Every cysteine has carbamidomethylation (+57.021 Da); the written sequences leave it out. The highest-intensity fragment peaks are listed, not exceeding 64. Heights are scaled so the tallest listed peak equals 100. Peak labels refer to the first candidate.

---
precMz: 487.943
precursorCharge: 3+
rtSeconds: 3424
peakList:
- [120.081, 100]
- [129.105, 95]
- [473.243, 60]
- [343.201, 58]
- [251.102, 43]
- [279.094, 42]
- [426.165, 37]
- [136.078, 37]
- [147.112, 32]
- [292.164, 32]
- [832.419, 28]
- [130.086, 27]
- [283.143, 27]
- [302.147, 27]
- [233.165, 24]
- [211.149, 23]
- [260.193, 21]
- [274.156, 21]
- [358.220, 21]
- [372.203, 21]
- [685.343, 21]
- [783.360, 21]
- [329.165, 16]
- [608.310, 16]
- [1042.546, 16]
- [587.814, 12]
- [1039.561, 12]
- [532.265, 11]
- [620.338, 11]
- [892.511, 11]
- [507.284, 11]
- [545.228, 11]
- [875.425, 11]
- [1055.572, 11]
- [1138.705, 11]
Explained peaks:
| m/z | ion |
|---|---|
| 147.112 | y1 |
| 260.193 | y2 |
| 685.343 | y5 |
| 832.419 | y6 |
| 1042.546 | y8 |
| 292.164 | b2 |
| 1055.572 | b8 |
| 130.086 | y1-NH3 |
| 274.156 | b2-H2O |
| 426.165 | internal-FDY |
| 120.081 | imm(F) |
| 136.078 | imm(Y) |
What it could be: {"KYKPLFDYFIK": "secure, 99%"}
PTMs: none
Matched intensity: 39%
Protein's organism: Mus musculus
Measured neutral mass: 1460.807 Da
Residues whose order the peaks leave open: K1-Y2, P4-L5, D7-Y8

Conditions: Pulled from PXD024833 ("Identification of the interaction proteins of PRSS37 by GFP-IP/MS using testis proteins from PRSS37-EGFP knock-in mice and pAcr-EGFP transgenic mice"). Sample source (organism): Mus musculus. The study seeks interaction partners of the testis serine protease PRSS37. GFP immunoprecipitations from testis lysates of PRSS37-EGFP knock-in heterozygous mice (three) were compared with those from pAcr-EGFP transgenic mice (three), which served as negative controls for nonspecific binding to anti-GFP beads. Recorded for this sample: material: testis; genotype: pAcr-EGFP transgenic; extract: anti-GFP immunoprecipitation. Protease for the digest: trypsin. Tandem mass spectra were obtained on TripleTOF 5600.